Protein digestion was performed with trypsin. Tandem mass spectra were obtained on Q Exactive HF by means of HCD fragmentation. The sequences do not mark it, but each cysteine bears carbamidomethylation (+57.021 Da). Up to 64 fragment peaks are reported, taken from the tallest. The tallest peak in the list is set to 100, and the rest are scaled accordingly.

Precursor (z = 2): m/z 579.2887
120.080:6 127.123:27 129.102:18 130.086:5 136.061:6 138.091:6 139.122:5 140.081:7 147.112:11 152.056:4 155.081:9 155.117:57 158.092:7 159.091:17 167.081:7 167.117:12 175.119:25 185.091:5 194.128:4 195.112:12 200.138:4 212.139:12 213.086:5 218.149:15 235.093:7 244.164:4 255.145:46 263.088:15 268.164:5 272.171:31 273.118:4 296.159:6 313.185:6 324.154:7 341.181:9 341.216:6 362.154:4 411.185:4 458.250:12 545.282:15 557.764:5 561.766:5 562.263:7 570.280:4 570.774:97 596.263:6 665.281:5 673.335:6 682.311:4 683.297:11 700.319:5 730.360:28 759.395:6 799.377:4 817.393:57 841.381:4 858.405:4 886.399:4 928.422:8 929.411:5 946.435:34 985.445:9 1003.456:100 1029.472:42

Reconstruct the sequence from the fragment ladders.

For precursor m/z 579.2887 and charge 2+: neutral mass 1156.563 Da.

Take water plus a proton (19.018) as the start and read the y series from the C-terminus:
y1 175.119: +156.101 = R
y2 272.171: +97.052 = P
y3 458.250: +186.079 = W
y4 545.282: +87.032 = S
y5 673.335: +128.053 = Q
y6 730.360: +57.025 = G
y7 817.393: +87.033 = S
y8 946.435: +129.042 = E
y9 1003.456: +57.021 = G
Interval from the last y ion to the full peptide (MH+): 154.11 = K with the terminal +26.02

b series, read from the N-terminus, starting from a proton (1.007):
b1 155.117: +154.110 = K with the terminal +26.02
b2 212.139: +57.022 = G
b3 341.181: +129.042 = E
b? 700.319: +359.138 = a gap, left open
b? 886.399: +186.080 = W
Remainder from the last b ion to MH+ minus water: 253.16 = a gap consistent with P + R

The matching peptide is (+26.02)-KGESGQSWPR; 1156.563 Da is its calculated mass.

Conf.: good
Interpreted peaks: 175.119: y_1 +R, 272.171: y_2 +P, 458.250: y_3 +W, 545.282: y_4 +S, 673.335: y_5 +Q, 730.360: y_6 +G, 817.393: y_7 +S, 946.435: y_8 +E, 1003.456: y_9 +G, 155.117: b_1 +(+26.02)-K, 212.139: b_2 +G, 341.181: b_3 +E, 700.319: b_7, 886.399: b_8 +W, 158.092: y_1-NH3, 255.145: y_2-NH3, 799.377: y_7-H2O, 928.422: y_8-H2O, 929.411: y_8-NH3, 985.445: y_9-H2O, 194.128: b_2-H2O, 195.112: b_2-NH3, 324.154: b_3-NH3, 411.185: b_4-NH3, 596.263: b_6-NH3, 682.311: b_7-H2O, 683.297: b_7-NH3, 127.123: a_1, 313.185: a_3, 858.405: a_8, 570.280: precursor-H2O++, 570.774: precursor-NH3++, 273.118: SGQ internal, 159.091: Imm-W